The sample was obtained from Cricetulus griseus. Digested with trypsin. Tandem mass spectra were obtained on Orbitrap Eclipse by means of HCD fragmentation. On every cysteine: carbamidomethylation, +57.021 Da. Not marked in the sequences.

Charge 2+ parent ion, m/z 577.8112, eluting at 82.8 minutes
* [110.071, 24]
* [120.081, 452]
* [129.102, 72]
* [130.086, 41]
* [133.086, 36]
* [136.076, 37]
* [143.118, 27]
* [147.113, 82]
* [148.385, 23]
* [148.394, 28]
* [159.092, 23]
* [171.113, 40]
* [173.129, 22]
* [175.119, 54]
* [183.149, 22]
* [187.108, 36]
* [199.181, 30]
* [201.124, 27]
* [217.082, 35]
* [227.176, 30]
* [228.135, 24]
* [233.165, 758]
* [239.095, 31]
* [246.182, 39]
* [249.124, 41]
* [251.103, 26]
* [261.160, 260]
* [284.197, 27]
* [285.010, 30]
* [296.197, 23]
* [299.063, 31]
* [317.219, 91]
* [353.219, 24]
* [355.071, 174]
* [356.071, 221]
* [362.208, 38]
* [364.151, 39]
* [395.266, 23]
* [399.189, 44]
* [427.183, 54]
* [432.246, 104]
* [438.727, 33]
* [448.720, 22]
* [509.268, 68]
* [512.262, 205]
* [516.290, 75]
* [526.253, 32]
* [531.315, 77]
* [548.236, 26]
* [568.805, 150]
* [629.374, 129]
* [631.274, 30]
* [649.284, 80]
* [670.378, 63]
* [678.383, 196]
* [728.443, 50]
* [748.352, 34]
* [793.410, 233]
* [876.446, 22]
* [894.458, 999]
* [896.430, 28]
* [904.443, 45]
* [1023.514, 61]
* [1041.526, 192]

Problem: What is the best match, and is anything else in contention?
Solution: {"LFTDFVDAVK": 0.99}

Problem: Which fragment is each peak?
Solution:
120.08: Imm-F
129.10: y1-H2O
130.09: y1-NH3
143.12: internal AV-CO
147.11: y1
171.11: internal AV
217.08: internal TD
233.17: a2
246.18: y2
249.12: internal FT
261.16: b2
317.22: y3
362.21: b3
364.15: internal FTD
432.25: y4
438.73: y8-H2O 2+
512.26: y9-H2O 2+
531.32: y5
568.81: prec-H2O 2+
678.38: y6
793.41: y7
876.45: y8-H2O
894.46: y8
1023.51: y9-H2O
1041.53: y9

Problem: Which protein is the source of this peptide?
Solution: Cell cycle progression protein 1 isoform X1 (Ccpg1, A0A9J7FRZ5), residues 696 to 705 (other genes whose proteins hold it: 1).

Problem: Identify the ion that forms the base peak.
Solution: It is y8 at m/z 894.458: the last 8 residues (TDFVDAVK), charge 1+.